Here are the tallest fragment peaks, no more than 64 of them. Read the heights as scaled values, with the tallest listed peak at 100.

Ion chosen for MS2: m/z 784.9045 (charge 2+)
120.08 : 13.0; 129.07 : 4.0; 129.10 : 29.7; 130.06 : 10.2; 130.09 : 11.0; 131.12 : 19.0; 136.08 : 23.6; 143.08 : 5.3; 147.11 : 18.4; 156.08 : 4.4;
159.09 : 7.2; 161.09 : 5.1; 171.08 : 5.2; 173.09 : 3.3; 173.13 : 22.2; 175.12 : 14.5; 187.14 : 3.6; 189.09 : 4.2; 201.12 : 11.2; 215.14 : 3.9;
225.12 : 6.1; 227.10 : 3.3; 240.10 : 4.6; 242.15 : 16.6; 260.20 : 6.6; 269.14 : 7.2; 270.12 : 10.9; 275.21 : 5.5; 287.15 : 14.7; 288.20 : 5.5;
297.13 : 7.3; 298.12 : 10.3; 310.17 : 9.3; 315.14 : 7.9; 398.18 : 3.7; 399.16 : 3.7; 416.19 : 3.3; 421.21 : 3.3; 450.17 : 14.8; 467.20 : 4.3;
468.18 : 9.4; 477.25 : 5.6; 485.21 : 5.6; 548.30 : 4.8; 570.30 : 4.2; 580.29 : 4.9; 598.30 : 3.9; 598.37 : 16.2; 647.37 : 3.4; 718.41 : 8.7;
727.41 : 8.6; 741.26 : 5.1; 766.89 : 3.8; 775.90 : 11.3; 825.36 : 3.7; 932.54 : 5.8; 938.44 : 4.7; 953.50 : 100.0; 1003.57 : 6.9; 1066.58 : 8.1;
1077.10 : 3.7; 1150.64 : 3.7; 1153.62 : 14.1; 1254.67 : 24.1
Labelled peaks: 175.12 y1 +R; 288.20 y2 +I; 598.37 y5 +PNV; 727.41 y6 +E; 953.50 y8 +PE; 477.25 y8 2+; 1066.58 y9 +L; 1153.62 y10 +S; 1254.67 y11 +T; 315.14 b2 +QW; 416.19 b3 +T; 297.13 b2-H2O; 298.12 b2-NH3; 398.18 b3-H2O; 399.16 b3-NH3; 485.21 b4-H2O; 598.30 b5-H2O; 287.15 a2; 775.90 parent-H2O 2+; 161.09 TS-CO internal; 171.08 TS-H2O internal; 173.13 SL-CO internal; 189.09 TS internal; 201.12 SL internal; 227.10 PE internal; 159.09 immonium W
Candidates, best first:
1. QWTSLPEEPNVIR (prob. 99%)
Modified residues: none
Formula: C70H109N19O22
Precursor error: -3.2 ppm
Cleavages seen: 8 of 12
Source protein: Nebulin (Neb, A0A571BF58)
Residues whose order the peaks leave open: Q1-W2, P6-E7, P9-V11

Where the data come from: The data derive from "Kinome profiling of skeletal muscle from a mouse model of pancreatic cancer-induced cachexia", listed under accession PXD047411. Source species: Mus musculus. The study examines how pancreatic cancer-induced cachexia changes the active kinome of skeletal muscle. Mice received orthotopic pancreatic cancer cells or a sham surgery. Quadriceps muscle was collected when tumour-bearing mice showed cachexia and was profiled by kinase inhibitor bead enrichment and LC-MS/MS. Experimental condition: strain: C57BL/6J; material: quadriceps muscle; extract: multiplexed kinase inhibitor bead enrichment. The digestion used trypsin. The measurements used Q Exactive HF as the mass spectrometer and HCD for fragmentation.